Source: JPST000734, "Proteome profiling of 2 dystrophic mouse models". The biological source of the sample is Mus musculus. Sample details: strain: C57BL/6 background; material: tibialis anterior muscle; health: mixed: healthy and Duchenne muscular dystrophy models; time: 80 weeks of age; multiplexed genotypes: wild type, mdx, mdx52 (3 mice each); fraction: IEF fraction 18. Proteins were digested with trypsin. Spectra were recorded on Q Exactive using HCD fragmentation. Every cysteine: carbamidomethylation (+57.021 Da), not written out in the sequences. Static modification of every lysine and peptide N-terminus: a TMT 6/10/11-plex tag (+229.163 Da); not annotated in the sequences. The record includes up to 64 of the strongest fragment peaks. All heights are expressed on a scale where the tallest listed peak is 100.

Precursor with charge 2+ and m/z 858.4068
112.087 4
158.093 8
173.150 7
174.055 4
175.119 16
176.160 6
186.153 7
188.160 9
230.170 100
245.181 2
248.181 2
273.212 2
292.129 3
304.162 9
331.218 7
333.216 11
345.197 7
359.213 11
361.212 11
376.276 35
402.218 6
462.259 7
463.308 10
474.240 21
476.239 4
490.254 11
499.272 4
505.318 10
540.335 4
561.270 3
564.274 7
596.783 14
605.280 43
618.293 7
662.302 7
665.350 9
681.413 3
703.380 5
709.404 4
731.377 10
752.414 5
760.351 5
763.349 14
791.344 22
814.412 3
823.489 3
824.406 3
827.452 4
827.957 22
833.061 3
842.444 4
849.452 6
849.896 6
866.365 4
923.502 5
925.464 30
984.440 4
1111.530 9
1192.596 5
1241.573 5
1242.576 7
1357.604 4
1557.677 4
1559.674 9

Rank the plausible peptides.
MEDGEPYCEK (high, 99%)

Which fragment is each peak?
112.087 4 ?
158.093 8 ?
173.150 7 ?
174.055 4 ?
175.119 16 ?
176.160 6 ?
186.153 7 ?
188.160 9 ?
230.170 100 intact tag
245.181 2 ?
248.181 2 ?
273.212 2 ?
292.129 3 ?
304.162 9 ?
331.218 7 ?
333.216 11 a1
345.197 7 ?
359.213 11 ?
361.212 11 b1
376.276 35 y1
402.218 6 ?
462.259 7 a2
463.308 10 ?
474.240 21 ?
476.239 4 ?
490.254 11 b2
499.272 4 ?
505.318 10 y2
540.335 4 ?
561.270 3 ?
564.274 7 ?
596.783 14 ?
605.280 43 b3
618.293 7 ?
662.302 7 b4
665.350 9 y3
681.413 3 ?
703.380 5 ?
709.404 4 ?
731.377 10 ?
752.414 5 ?
760.351 5 ?
763.349 14 a5
791.344 22 b5
814.412 3 ?
823.489 3 ?
824.406 3 ?
827.452 4 ?
827.957 22 ?
833.061 3 ?
842.444 4 ?
849.452 6 ?
849.896 6 precursor-NH3++
866.365 4 ?
923.502 5 ?
925.464 30 y5
984.440 4 ?
1111.530 9 y7
1192.596 5 ?
1241.573 5 ?
1242.576 7 ?
1357.604 4 ?
1557.677 4 ?
1559.674 9 ?

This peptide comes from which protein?
LIM domain-binding protein 3 (Ldb3, Q9JKS4), residues 646 to 655.

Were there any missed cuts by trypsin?
Zero missed sites.

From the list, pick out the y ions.
y1, y2, y3, y5 and y7.

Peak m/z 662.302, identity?
You are looking at b4 at m/z 662.302, which corresponds to the first 4 residues (MEDG), charge 1+.